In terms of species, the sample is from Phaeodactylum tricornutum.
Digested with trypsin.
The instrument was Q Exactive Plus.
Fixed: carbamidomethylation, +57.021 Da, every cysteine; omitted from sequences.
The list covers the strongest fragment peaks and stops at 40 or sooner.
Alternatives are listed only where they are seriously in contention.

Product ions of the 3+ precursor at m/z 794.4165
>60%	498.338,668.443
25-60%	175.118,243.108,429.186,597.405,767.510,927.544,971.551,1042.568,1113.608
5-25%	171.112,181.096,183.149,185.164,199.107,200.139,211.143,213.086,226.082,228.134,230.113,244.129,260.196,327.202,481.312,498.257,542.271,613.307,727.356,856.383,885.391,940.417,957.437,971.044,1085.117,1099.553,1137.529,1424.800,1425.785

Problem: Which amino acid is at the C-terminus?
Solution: R, that is, arginine.

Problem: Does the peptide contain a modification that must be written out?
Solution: None to report.

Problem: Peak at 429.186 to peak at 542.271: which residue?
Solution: A residue mass of 113.084, that of leucine or isoleucine (L/I), matches the observed gap of 113.085.

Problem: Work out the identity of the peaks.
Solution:
y_1 +R: 175.118
y_4 +PIL: 498.338
y_5 +V: 597.405
y_6 +A: 668.443
y_7 +V: 767.510
y_8 +C: 927.544
y_9 +D: 1042.568
y_10 +A: 1113.608
y_13 +PTI: 1424.800
b_2 +NQ: 243.108
b_3 +W: 429.186
b_4 +L: 542.271
b_5 +A: 613.307
b_7 +GG: 727.356
b_9 +ET: 957.437
y_4-NH3: 481.312
b_2-NH3: 226.082
b_9-NH3: 940.417
b_11-H2O: 1137.529
int(VA): 171.112
int(TP-H2O): 181.096
int(PI-CO): 183.149
int(TP): 199.107
int(PI): 211.143
int(PTIAD): 498.257

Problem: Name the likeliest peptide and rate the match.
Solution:
* NQWLAGGETPTIADCVAVPILR | confident

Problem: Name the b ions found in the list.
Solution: b2, b3, b4, b5, b7 and b9.

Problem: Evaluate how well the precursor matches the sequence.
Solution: That is an error of +2.8 ppm, since the calculated m/z is 794.4142.

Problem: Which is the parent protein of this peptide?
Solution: Glutathione S-transferase (PTTT1_LOCUS40471, A0A8J9XAF6), residues 161 to 182.

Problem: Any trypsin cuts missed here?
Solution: No.